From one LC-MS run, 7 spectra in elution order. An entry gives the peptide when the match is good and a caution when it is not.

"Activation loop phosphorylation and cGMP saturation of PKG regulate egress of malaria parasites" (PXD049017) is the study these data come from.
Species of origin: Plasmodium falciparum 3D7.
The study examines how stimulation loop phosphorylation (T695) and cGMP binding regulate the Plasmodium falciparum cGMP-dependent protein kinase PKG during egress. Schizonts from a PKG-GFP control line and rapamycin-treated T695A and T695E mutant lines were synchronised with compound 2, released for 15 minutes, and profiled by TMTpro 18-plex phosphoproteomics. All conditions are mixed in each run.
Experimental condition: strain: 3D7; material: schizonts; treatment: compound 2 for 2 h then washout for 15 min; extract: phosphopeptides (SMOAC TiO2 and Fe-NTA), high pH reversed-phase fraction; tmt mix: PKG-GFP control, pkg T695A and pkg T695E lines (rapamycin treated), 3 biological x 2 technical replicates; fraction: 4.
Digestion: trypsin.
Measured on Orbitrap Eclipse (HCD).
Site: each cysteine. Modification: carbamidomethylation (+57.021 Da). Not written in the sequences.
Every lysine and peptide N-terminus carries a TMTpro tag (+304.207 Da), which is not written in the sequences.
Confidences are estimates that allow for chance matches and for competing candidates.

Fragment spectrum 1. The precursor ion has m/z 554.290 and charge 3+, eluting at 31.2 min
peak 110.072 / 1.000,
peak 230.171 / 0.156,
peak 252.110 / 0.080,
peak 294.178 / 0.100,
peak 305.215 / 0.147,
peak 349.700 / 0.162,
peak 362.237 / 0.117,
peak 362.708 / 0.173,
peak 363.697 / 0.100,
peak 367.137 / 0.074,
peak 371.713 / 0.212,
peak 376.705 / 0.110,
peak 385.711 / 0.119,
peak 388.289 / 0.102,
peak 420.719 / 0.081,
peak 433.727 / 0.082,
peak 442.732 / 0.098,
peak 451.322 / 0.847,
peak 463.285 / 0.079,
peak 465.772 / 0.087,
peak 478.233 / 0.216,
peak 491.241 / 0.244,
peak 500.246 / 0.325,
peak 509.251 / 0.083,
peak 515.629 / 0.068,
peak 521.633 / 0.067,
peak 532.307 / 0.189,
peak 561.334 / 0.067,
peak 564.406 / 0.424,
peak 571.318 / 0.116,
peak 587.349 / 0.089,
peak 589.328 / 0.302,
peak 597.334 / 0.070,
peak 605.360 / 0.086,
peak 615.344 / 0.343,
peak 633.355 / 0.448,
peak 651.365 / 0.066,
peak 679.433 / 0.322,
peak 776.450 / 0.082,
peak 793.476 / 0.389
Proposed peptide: GTS(+79.97)THNDIK (good); alternatively GTST(+79.97)HNDIK (speculative)
The peaks do not settle the modification site.
Chemical formula: C55[13C]14H116N15[15N]4O25P
Matched intensity: 62%
Bond coverage: 7 of 8
Species: Plasmodium falciparum
Precursor neutral mass: 1659.848 Da
Residues whose order the peaks leave open: S3-T4
Fragment ions (first sequence):
peak 110.072 / 1.000 (H immonium),
peak 230.171 / 0.156 (none),
peak 252.110 / 0.080 (int(HN)),
peak 294.178 / 0.100 (none),
peak 305.215 / 0.147 (intact tag),
peak 349.700 / 0.162 (none),
peak 362.237 / 0.117 (b1),
peak 362.708 / 0.173 (none),
peak 363.697 / 0.100 (none),
peak 367.137 / 0.074 (int(HND)),
peak 371.713 / 0.212 (none),
peak 376.705 / 0.110 (none),
peak 385.711 / 0.119 (b5-H3PO4²⁺),
peak 388.289 / 0.102 (none),
peak 420.719 / 0.081 (none),
peak 433.727 / 0.082 (none),
peak 442.732 / 0.098 (b6-H3PO4²⁺),
peak 451.322 / 0.847 (y1),
peak 463.285 / 0.079 (b2),
peak 465.772 / 0.087 (y5²⁺),
peak 478.233 / 0.216 (none),
peak 491.241 / 0.244 (none),
peak 500.246 / 0.325 (b7-H3PO4²⁺),
peak 509.251 / 0.083 (none),
peak 515.629 / 0.068 (none),
peak 521.633 / 0.067 (parent-H3PO4³⁺),
peak 532.307 / 0.189 (b3-H3PO4),
peak 561.334 / 0.067 (none),
peak 564.406 / 0.424 (y2),
peak 571.318 / 0.116 (none),
peak 587.349 / 0.089 (none),
peak 589.328 / 0.302 (none),
peak 597.334 / 0.070 (none),
peak 605.360 / 0.086 (none),
peak 615.344 / 0.343 (none),
peak 633.355 / 0.448 (b4-H3PO4),
peak 651.365 / 0.066 (none),
peak 679.433 / 0.322 (y3),
peak 776.450 / 0.082 (y4-NH3),
peak 793.476 / 0.389 (y4)

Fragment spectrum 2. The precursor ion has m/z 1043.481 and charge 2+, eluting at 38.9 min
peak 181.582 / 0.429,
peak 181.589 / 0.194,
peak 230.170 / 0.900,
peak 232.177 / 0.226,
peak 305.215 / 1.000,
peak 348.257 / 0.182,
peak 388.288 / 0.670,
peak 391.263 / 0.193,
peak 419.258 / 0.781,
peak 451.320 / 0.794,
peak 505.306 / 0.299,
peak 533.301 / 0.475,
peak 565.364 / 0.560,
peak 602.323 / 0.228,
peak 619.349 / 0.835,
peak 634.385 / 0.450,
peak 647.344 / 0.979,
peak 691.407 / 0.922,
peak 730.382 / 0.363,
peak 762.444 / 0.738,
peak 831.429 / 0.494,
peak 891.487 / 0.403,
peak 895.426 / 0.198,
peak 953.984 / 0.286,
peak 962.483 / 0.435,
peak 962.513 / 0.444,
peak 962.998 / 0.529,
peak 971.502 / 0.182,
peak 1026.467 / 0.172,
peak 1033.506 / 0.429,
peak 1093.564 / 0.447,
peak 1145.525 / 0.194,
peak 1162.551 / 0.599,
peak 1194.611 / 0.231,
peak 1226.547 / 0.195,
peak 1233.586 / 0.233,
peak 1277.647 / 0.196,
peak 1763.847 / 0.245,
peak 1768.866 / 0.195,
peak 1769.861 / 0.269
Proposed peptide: NNNM(+15.99)TMAEAGS(+79.97)NK (firm)
Chemical formula: C68[13C]14H139N20[15N]4O32PS2
Matched intensity: 67%
Bond coverage: 8 of 12
Species: Plasmodium falciparum
Precursor neutral mass: 2084.947 Da
Residues whose order the peaks leave open: M4-T5, A7-E8, A9-S11
Fragment ions:
peak 181.582 / 0.429 (none),
peak 181.589 / 0.194 (none),
peak 230.170 / 0.900 (none),
peak 232.177 / 0.226 (none),
peak 305.215 / 1.000 (intact tag),
peak 348.257 / 0.182 (none),
peak 388.288 / 0.670 (none),
peak 391.263 / 0.193 (a1),
peak 419.258 / 0.781 (b1),
peak 451.320 / 0.794 (y1),
peak 505.306 / 0.299 (a2),
peak 533.301 / 0.475 (b2),
peak 565.364 / 0.560 (y2),
peak 602.323 / 0.228 (none),
peak 619.349 / 0.835 (a3),
peak 634.385 / 0.450 (y3-H3PO4),
peak 647.344 / 0.979 (b3),
peak 691.407 / 0.922 (y4-H3PO4),
peak 730.382 / 0.363 (b4-CH4SO),
peak 762.444 / 0.738 (y5-H3PO4),
peak 831.429 / 0.494 (b5-CH4SO),
peak 891.487 / 0.403 (y6-H3PO4),
peak 895.426 / 0.198 (b5),
peak 953.984 / 0.286 (none),
peak 962.483 / 0.435 (none),
peak 962.513 / 0.444 (none),
peak 962.998 / 0.529 (none),
peak 971.502 / 0.182 (none),
peak 1026.467 / 0.172 (b6),
peak 1033.506 / 0.429 (b7-CH4SO),
peak 1093.564 / 0.447 (y8-H3PO4),
peak 1145.525 / 0.194 (none),
peak 1162.551 / 0.599 (b8-CH4SO),
peak 1194.611 / 0.231 (y9-H3PO4),
peak 1226.547 / 0.195 (b8),
peak 1233.586 / 0.233 (b9-CH4SO),
peak 1277.647 / 0.196 (none),
peak 1763.847 / 0.245 (none),
peak 1768.866 / 0.195 (none),
peak 1769.861 / 0.269 (none)

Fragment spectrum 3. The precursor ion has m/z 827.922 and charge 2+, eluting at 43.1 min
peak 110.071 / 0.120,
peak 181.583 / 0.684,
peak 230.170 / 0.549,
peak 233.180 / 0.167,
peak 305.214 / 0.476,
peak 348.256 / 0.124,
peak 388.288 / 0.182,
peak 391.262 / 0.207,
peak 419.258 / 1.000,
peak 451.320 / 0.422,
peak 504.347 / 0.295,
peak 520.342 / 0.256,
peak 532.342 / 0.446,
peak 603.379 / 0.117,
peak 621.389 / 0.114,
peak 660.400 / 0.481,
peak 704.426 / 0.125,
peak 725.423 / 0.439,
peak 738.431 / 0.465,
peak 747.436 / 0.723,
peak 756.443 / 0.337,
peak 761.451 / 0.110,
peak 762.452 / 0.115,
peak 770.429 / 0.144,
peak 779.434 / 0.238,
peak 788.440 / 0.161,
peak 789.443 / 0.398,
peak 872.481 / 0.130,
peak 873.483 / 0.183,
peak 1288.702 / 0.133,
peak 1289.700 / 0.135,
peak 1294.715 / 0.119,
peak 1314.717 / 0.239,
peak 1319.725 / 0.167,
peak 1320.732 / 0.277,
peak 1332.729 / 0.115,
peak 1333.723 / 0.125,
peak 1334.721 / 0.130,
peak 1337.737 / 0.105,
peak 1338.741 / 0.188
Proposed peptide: NIQEM(+15.99)TS(+79.97)K (good); alternatively NIQEM(+15.99)T(+79.97)SK (speculative)
The peaks do not settle the modification site.
Chemical formula: C54[13C]14H118N13[15N]4O25PS
Matched intensity: 40%
Bond coverage: 5 of 7
Species: Plasmodium falciparum
Precursor neutral mass: 1653.829 Da
Residues whose order the peaks leave open: M5-S7
Fragment ions (first sequence):
peak 110.071 / 0.120 (none),
peak 181.583 / 0.684 (none),
peak 230.170 / 0.549 (none),
peak 233.180 / 0.167 (none),
peak 305.214 / 0.476 (intact tag),
peak 348.256 / 0.124 (none),
peak 388.288 / 0.182 (none),
peak 391.262 / 0.207 (a1),
peak 419.258 / 1.000 (b1),
peak 451.320 / 0.422 (y1),
peak 504.347 / 0.295 (a2),
peak 520.342 / 0.256 (y2-H3PO4),
peak 532.342 / 0.446 (b2),
peak 603.379 / 0.117 (none),
peak 621.389 / 0.114 (y3-H3PO4),
peak 660.400 / 0.481 (b3),
peak 704.426 / 0.125 (none),
peak 725.423 / 0.439 (none),
peak 738.431 / 0.465 (none),
peak 747.436 / 0.723 (none),
peak 756.443 / 0.337 (none),
peak 761.451 / 0.110 (a4),
peak 762.452 / 0.115 (none),
peak 770.429 / 0.144 (none),
peak 779.434 / 0.238 (none),
peak 788.440 / 0.161 (none),
peak 789.443 / 0.398 (b4),
peak 872.481 / 0.130 (b5-CH4SO),
peak 873.483 / 0.183 (none),
peak 1288.702 / 0.133 (none),
peak 1289.700 / 0.135 (none),
peak 1294.715 / 0.119 (none),
peak 1314.717 / 0.239 (none),
peak 1319.725 / 0.167 (none),
peak 1320.732 / 0.277 (none),
peak 1332.729 / 0.115 (none),
peak 1333.723 / 0.125 (none),
peak 1334.721 / 0.130 (none),
peak 1337.737 / 0.105 (none),
peak 1338.741 / 0.188 (none)

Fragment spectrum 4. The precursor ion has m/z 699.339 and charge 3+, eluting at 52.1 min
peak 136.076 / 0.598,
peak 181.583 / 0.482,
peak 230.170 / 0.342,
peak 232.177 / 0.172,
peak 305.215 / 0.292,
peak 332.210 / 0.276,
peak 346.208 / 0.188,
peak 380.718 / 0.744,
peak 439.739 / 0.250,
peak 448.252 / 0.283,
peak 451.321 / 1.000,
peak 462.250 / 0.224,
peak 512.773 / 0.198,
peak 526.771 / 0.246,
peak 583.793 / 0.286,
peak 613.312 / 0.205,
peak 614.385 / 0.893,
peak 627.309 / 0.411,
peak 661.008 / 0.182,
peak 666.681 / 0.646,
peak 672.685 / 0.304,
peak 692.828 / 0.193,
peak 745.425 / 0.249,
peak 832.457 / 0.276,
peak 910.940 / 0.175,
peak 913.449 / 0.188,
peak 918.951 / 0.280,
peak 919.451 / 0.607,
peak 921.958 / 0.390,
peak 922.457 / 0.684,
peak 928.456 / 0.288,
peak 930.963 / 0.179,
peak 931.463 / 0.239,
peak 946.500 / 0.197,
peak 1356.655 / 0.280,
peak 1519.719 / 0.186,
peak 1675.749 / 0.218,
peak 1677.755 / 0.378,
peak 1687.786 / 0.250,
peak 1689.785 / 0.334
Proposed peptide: TRES(+79.97)YENSMYK (good)
Chemical formula: C75[13C]14H141N18[15N]4O31PS
Matched intensity: 47%
Bond coverage: 6 of 10
Species: Plasmodium falciparum
Precursor neutral mass: 2094.995 Da
Residues whose order the peaks leave open: T1-E3, S4-E6
Fragment ions:
peak 136.076 / 0.598 (Y immonium),
peak 181.583 / 0.482 (none),
peak 230.170 / 0.342 (none),
peak 232.177 / 0.172 (none),
peak 305.215 / 0.292 (intact tag),
peak 332.210 / 0.276 (none),
peak 346.208 / 0.188 (b3²⁺),
peak 380.718 / 0.744 (b4-H3PO4²⁺),
peak 439.739 / 0.250 (none),
peak 448.252 / 0.283 (none),
peak 451.321 / 1.000 (y1),
peak 462.250 / 0.224 (b5-H3PO4²⁺),
peak 512.773 / 0.198 (none),
peak 526.771 / 0.246 (b6-H3PO4²⁺),
peak 583.793 / 0.286 (b7-H3PO4²⁺),
peak 613.312 / 0.205 (none),
peak 614.385 / 0.893 (y2),
peak 627.309 / 0.411 (b8-H3PO4²⁺),
peak 661.008 / 0.182 (none),
peak 666.681 / 0.646 (parent-H3PO4³⁺),
peak 672.685 / 0.304 (none),
peak 692.828 / 0.193 (b9-H3PO4²⁺),
peak 745.425 / 0.249 (y3),
peak 832.457 / 0.276 (y4),
peak 910.940 / 0.175 (none),
peak 913.449 / 0.188 (none),
peak 918.951 / 0.280 (none),
peak 919.451 / 0.607 (none),
peak 921.958 / 0.390 (none),
peak 922.457 / 0.684 (none),
peak 928.456 / 0.288 (none),
peak 930.963 / 0.179 (none),
peak 931.463 / 0.239 (none),
peak 946.500 / 0.197 (y5),
peak 1356.655 / 0.280 (none),
peak 1519.719 / 0.186 (none),
peak 1675.749 / 0.218 (none),
peak 1677.755 / 0.378 (none),
peak 1687.786 / 0.250 (none),
peak 1689.785 / 0.334 (none)

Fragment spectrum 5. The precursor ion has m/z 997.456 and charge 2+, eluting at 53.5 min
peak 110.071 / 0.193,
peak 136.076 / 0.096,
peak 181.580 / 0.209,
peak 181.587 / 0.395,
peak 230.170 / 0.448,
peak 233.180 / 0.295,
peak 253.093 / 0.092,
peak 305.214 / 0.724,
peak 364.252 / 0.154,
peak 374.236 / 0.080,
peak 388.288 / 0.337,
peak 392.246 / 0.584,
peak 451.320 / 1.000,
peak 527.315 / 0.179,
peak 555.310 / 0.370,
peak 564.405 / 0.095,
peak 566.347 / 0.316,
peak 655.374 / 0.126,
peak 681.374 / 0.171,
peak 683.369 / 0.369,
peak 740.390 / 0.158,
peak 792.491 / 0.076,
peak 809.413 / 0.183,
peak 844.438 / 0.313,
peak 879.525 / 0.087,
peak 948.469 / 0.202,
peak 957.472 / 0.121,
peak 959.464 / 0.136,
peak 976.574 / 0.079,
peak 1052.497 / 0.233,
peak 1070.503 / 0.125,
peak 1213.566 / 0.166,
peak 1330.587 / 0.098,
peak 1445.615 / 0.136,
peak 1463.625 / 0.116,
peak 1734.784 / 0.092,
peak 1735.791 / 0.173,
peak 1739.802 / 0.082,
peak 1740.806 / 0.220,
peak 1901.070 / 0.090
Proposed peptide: SYQGS(+79.97)QDYDDK (firm)
Chemical formula: C70[13C]14H127N16[15N]4O33P
Matched intensity: 64%
Bond coverage: 9 of 10
Species: Plasmodium falciparum
Precursor neutral mass: 1992.897 Da
Residues whose order the peaks leave open: S5-Q6
Fragment ions:
peak 110.071 / 0.193 (none),
peak 136.076 / 0.096 (Y immonium),
peak 181.580 / 0.209 (none),
peak 181.587 / 0.395 (none),
peak 230.170 / 0.448 (none),
peak 233.180 / 0.295 (none),
peak 253.093 / 0.092 (none),
peak 305.214 / 0.724 (intact tag),
peak 364.252 / 0.154 (a1),
peak 374.236 / 0.080 (none),
peak 388.288 / 0.337 (none),
peak 392.246 / 0.584 (b1),
peak 451.320 / 1.000 (y1),
peak 527.315 / 0.179 (a2),
peak 555.310 / 0.370 (b2),
peak 564.405 / 0.095 (none),
peak 566.347 / 0.316 (y2),
peak 655.374 / 0.126 (a3),
peak 681.374 / 0.171 (y3),
peak 683.369 / 0.369 (b3),
peak 740.390 / 0.158 (b4),
peak 792.491 / 0.076 (none),
peak 809.413 / 0.183 (b5-H3PO4),
peak 844.438 / 0.313 (y4),
peak 879.525 / 0.087 (none),
peak 948.469 / 0.202 (parent-H3PO4²⁺),
peak 957.472 / 0.121 (none),
peak 959.464 / 0.136 (y5),
peak 976.574 / 0.079 (none),
peak 1052.497 / 0.233 (b7-H3PO4),
peak 1070.503 / 0.125 (y6-NH3),
peak 1213.566 / 0.166 (y8-H3PO4),
peak 1330.587 / 0.098 (b9-H3PO4),
peak 1445.615 / 0.136 (b10-H3PO4),
peak 1463.625 / 0.116 (none),
peak 1734.784 / 0.092 (none),
peak 1735.791 / 0.173 (none),
peak 1739.802 / 0.082 (none),
peak 1740.806 / 0.220 (none),
peak 1901.070 / 0.090 (none)

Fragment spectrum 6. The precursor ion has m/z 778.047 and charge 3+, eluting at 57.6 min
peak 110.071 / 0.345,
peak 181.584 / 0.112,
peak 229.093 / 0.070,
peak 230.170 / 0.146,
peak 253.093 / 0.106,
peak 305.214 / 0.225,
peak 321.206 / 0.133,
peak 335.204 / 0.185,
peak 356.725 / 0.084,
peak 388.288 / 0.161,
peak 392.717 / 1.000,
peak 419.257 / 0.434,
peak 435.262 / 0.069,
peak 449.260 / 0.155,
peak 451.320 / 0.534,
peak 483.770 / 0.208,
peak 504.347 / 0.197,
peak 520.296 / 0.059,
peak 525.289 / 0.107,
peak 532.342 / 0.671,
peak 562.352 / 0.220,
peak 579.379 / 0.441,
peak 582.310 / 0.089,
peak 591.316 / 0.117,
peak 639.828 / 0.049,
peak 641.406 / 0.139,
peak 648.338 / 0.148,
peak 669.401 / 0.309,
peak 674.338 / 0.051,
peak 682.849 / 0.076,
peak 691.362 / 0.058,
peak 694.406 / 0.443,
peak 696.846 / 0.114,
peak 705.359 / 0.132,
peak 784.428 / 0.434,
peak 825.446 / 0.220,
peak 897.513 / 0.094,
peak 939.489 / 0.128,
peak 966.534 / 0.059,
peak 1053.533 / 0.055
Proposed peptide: NLHDLS(+79.97)TNNNMDQK (good)
Chemical formula: C81[13C]14H157N24[15N]4O35PS
Matched intensity: 84%
Bond coverage: 11 of 13
Species: Plasmodium falciparum
Precursor neutral mass: 2331.119 Da
Residues whose order the peaks leave open: S6-N8
Fragment ions:
peak 110.071 / 0.345 (H immonium),
peak 181.584 / 0.112 (none),
peak 229.093 / 0.070 (int(NN)),
peak 230.170 / 0.146 (none),
peak 253.093 / 0.106 (int(HD)),
peak 305.214 / 0.225 (intact tag),
peak 321.206 / 0.133 (none),
peak 335.204 / 0.185 (b3²⁺),
peak 356.725 / 0.084 (none),
peak 388.288 / 0.161 (none),
peak 392.717 / 1.000 (b4²⁺),
peak 419.257 / 0.434 (b1),
peak 435.262 / 0.069 (none),
peak 449.260 / 0.155 (b5²⁺),
peak 451.320 / 0.534 (y1),
peak 483.770 / 0.208 (b6-H3PO4²⁺),
peak 504.347 / 0.197 (a2),
peak 520.296 / 0.059 (none),
peak 525.289 / 0.107 (none),
peak 532.342 / 0.671 (b2),
peak 562.352 / 0.220 (y2-NH3),
peak 579.379 / 0.441 (y2),
peak 582.310 / 0.089 (none),
peak 591.316 / 0.117 (b8-H3PO4²⁺),
peak 639.828 / 0.049 (none),
peak 641.406 / 0.139 (a3),
peak 648.338 / 0.148 (b9-H3PO4²⁺),
peak 669.401 / 0.309 (b3),
peak 674.338 / 0.051 (none),
peak 682.849 / 0.076 (none),
peak 691.362 / 0.058 (none),
peak 694.406 / 0.443 (y3),
peak 696.846 / 0.114 (none),
peak 705.359 / 0.132 (b10-H3PO4²⁺),
peak 784.428 / 0.434 (b4),
peak 825.446 / 0.220 (y4),
peak 897.513 / 0.094 (b5),
peak 939.489 / 0.128 (y5),
peak 966.534 / 0.059 (b6-H3PO4),
peak 1053.533 / 0.055 (y6)

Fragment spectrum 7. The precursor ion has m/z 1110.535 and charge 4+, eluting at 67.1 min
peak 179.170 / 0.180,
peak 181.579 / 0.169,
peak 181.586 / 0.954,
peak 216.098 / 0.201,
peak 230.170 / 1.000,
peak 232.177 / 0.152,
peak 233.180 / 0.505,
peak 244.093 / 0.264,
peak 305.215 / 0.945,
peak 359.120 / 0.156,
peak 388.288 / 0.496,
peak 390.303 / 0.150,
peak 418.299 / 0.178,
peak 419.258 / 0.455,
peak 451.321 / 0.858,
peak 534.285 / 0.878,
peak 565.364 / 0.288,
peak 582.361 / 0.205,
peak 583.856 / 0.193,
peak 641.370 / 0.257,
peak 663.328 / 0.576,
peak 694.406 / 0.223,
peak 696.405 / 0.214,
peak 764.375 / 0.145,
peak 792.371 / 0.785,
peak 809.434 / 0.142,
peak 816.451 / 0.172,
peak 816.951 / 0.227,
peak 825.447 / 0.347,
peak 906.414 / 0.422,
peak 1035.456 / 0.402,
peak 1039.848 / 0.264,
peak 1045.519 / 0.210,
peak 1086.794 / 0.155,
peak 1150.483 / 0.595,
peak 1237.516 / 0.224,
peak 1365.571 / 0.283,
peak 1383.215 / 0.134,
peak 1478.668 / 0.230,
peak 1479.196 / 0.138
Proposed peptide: NDEENEDSQLVTNEGS(+79.97)DKDASTKDENMK (tentative); alternatively NDEENEDSQLVT(+79.97)NEGSDKDASTKDENMK (speculative)
The peaks do not settle the modification site.
Species: Plasmodium falciparum
Precursor neutral mass: 4438.111 Da
Fragment ions (first sequence):
peak 179.170 / 0.180 (none),
peak 181.579 / 0.169 (none),
peak 181.586 / 0.954 (none),
peak 216.098 / 0.201 (int(SQ)),
peak 230.170 / 1.000 (none),
peak 232.177 / 0.152 (none),
peak 233.180 / 0.505 (none),
peak 244.093 / 0.264 (int(EN)),
peak 305.215 / 0.945 (intact tag),
peak 359.120 / 0.156 (int(NED)),
peak 388.288 / 0.496 (none),
peak 390.303 / 0.150 (none),
peak 418.299 / 0.178 (none),
peak 419.258 / 0.455 (b1),
peak 451.321 / 0.858 (y1),
peak 534.285 / 0.878 (b2),
peak 565.364 / 0.288 (none),
peak 582.361 / 0.205 (y2),
peak 583.856 / 0.193 (none),
peak 641.370 / 0.257 (none),
peak 663.328 / 0.576 (b3),
peak 694.406 / 0.223 (none),
peak 696.405 / 0.214 (y3),
peak 764.375 / 0.145 (a4),
peak 792.371 / 0.785 (b4),
peak 809.434 / 0.142 (none),
peak 816.451 / 0.172 (y9²⁺),
peak 816.951 / 0.227 (y9²⁺+i),
peak 825.447 / 0.347 (y4),
peak 906.414 / 0.422 (b5),
peak 1035.456 / 0.402 (b6),
peak 1039.848 / 0.264 (none),
peak 1045.519 / 0.210 (none),
peak 1086.794 / 0.155 (none),
peak 1150.483 / 0.595 (b7),
peak 1237.516 / 0.224 (b8),
peak 1365.571 / 0.283 (b9),
peak 1383.215 / 0.134 (none),
peak 1478.668 / 0.230 (b10),
peak 1479.196 / 0.138 (none)